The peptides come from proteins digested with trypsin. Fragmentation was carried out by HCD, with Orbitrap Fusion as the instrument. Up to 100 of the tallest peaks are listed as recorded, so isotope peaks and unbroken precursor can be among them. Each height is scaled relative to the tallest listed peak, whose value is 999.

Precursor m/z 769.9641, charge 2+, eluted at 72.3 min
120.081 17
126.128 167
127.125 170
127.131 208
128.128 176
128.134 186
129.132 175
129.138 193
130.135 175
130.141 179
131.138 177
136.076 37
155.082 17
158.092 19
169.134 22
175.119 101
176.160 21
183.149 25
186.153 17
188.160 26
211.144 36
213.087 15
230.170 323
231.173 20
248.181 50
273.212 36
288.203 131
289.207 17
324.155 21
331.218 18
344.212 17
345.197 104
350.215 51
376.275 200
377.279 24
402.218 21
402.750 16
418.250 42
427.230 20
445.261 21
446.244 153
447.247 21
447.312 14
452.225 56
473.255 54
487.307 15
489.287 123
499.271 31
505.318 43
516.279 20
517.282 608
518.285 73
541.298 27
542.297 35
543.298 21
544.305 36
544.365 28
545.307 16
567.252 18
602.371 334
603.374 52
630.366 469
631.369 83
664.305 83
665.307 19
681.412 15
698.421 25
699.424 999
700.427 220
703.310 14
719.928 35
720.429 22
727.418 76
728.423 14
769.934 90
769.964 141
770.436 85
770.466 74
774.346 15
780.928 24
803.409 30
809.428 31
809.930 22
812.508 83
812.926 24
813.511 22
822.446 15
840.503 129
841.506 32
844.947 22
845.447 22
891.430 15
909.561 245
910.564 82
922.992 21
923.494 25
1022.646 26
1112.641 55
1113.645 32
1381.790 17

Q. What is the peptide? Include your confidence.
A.
* [TMT6plex]-DTAIPLPPEK[TMT6plex], 0.99

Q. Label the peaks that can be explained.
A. tag reporter (126.128), tag reporter (127.125), tag reporter (127.131), tag reporter (128.128), tag reporter (128.134), tag reporter (129.132), tag reporter (129.138), tag reporter (130.135), tag reporter (130.141), tag reporter (131.138), int. IP-28 (183.149), int. IP (211.144), intact tag (230.170), intact tag M+1 (231.173), int. PPE (324.155), b1 (345.197), y1 (376.275), y1 M+1 (377.279), a2 (418.250), b2 (446.244), b2 M+1 (447.247), y2-18 (487.307), a3 (489.287), b3-18 (499.271), y2 (505.318), b3 (517.282), b3 M+1 (518.285), y3 (602.371), y3 M+1 (603.374), b4 (630.366), b4 M+1 (631.369), y4-18 (681.412), y4 (699.424), y4 M+1 (700.427), b5 (727.418), b5 M+1 (728.423), prec^2+ (769.964), prec^2+ M+1 (770.466), y5 (812.508), y5 M+1 (813.511), b6 (840.503), b6 M+1 (841.506), y6 (909.561), y6 M+1 (910.564), y7 (1022.646)

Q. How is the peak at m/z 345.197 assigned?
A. m/z 345.197 is labelled b1, which refers to the first residue (D), charge 1+.

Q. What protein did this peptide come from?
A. Protein deacetylase HDAC6 (HDAC6, M9PJN5), residues 501 to 510 (shared; other genes: 1).

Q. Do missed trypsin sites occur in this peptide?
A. Missed sites: 0.

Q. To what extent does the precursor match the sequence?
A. theoretical_mz=769.9633; error=+1.0 ppm.